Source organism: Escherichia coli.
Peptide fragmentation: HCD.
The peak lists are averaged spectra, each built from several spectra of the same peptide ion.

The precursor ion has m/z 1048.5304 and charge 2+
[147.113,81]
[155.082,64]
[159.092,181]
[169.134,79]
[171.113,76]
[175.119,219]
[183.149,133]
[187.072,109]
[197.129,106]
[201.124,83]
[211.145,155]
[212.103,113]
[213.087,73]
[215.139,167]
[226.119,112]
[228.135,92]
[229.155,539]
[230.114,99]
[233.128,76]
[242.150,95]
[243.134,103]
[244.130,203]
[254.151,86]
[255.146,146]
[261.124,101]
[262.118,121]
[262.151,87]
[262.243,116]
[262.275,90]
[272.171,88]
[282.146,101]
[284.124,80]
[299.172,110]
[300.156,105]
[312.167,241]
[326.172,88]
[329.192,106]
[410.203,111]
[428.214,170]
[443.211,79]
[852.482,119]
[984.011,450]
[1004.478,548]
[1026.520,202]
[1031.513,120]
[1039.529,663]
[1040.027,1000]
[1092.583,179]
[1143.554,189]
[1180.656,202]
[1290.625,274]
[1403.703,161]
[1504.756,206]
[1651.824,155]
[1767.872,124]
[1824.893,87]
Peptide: EGLQFTLFRPFNWMGPR (near certain)
Calculated mass: 2095.0462 Da
Cleavages seen: 8 of 16
Residues whose order the peaks leave open: F5-R9, P10-M14
Labelled peaks:
int. GP: 155.08
imm(W): 159.09
int. GL: 171.11
y1: 175.12
b2: 187.07
int. TL-H2O: 197.13
int. TL: 215.14
int. LQ: 242.15
y2-NH3: 255.15
int. FN: 262.12
y2: 272.17
b3-H2O: 282.15
int. GLQ: 299.17
b3: 300.16
y3-NH3: 312.17
y3: 329.19
b4-H2O: 410.20
b4: 428.21
y4-NH3: 443.21
y16^2: 984.01
y8: 1004.48
precursor-H2O^2: 1039.53
precursor-NH3^2: 1040.03
b9: 1092.58
y9-NH3: 1143.55
y10-NH3: 1290.63
y11-NH3: 1403.70
y12-NH3: 1504.76
y13-NH3: 1651.82
b14: 1767.87
b15: 1824.89